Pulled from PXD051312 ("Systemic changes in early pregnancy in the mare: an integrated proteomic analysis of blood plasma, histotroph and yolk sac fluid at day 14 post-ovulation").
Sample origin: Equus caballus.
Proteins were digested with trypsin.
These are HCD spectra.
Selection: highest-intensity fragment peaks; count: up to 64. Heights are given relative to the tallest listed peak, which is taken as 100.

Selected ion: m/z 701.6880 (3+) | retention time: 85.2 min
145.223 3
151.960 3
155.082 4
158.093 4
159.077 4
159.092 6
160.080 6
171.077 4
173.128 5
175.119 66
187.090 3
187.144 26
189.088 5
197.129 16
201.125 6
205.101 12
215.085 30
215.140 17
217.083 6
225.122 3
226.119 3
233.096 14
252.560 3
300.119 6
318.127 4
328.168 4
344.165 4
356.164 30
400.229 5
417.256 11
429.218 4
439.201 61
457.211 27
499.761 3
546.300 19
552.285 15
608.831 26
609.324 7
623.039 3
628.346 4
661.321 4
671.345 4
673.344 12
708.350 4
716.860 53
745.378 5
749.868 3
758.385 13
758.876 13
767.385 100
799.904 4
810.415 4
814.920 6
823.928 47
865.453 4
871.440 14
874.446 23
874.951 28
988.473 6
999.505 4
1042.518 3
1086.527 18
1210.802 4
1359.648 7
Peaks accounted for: [(767.385, "y13^2"), (175.119, "y1"), (439.201, "b4-18"), (716.860, "y12^2"), (823.928, "y14^2"), (356.164, "b3"), (215.085, "internal MT-18"), (874.951, "y15^2+i"), (457.211, "b4"), (187.144, "internal TL-28"), (608.831, "y10^2"), (874.446, "y15^2"), (546.300, "y4"), (1086.527, "y9-17"), (215.140, "internal TL"), (197.129, "a2"), (552.285, "y9^2"), (871.440, "y7-17"), (233.096, "internal MT"), (758.876, "y13-17^2"), (758.385, "b7"), (205.101, "internal MT-28"), (673.344, "y11^2"), (417.256, "y3"), (201.125, "internal LS"), (300.119, "internal TSE-18"), (814.920, "y14-18^2"), (217.083, "internal SE"), (173.128, "internal LS-28"), (189.088, "internal TS"), (400.229, "y3-17"), (171.077, "internal TS-18"), (318.127, "internal TSE"), (865.453, "y15-18^2"), (999.505, "y8-17"), (671.345, "b6"), (661.321, "y5"), (328.168, "a3"), (429.218, "a4"), (158.093, "y1-17"), (708.350, "y12-17^2"), (225.122, "b2"), (499.761, "y8-18^2")]
Putative peptide: (pyro)-QLMTLTSELSQARDENKR
Confidence: 99%
Runners-up: none in contention
Chemical formula: C86H147N27O32S
Theoretical neutral mass: 2102.0426 Da
Precursor mass error: -0.2 ppm
Intensity explained: 90%
Backbone bonds with an ion: 12 of 17
From protein: Ezrin (EZR, F7BPT4)
Protein positions: 608-625
Neutral mass: 2102.042 Da
Order not fixed by the main ion series: Q1-L2, S10-R13, N16-K17